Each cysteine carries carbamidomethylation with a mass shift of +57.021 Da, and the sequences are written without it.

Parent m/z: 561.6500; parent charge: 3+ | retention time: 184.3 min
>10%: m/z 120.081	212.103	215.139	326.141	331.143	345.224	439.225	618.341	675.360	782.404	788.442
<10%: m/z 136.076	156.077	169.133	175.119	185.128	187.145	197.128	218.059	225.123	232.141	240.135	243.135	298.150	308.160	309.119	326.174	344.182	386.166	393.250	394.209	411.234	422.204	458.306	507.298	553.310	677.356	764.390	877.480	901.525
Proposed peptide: ELTIPNNLIGCIIGR, 0.99
Elemental formula: C73H127N21O22S
Theoretical neutral mass: 1681.9185 Da
Precursor mass error: +5.7 ppm
Backbone bonds with an ion: 10 of 14
From protein: Poly(rC)-binding protein 1 (PCBP1, Q15365)
Location: 283-297
Residues whose order the peaks leave open: E1-L2, I4-N7
Explained peaks: y6 at 675.360, y7 at 788.442, a2 at 215.139, int. PN at 212.103, b7 at 782.404, y3 at 345.224, int. IGC at 331.143, y5 at 618.341, y4 at 458.306, b3-18 at 326.174, y1 at 175.119, b2-18 at 225.123, b3 at 344.182, b7-18 at 764.390, int. GC at 218.059, y2 at 232.141, b2 at 243.135, y8 at 901.525, b8-18 at 877.480

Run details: The sample was sourced from Homo sapiens. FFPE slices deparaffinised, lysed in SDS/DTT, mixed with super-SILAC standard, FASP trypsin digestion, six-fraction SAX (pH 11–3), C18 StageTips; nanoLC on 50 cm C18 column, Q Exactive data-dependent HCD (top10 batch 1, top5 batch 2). Sample details: material: formalin-fixed paraffin-embedded tumor tissue; clinical group: diffuse large B-cell lymphoma; mixed: patient tumor and super-SILAC cell line standard; extract: tryptic peptides, strong anion exchange fractionation. Method used for fragmentation: HCD.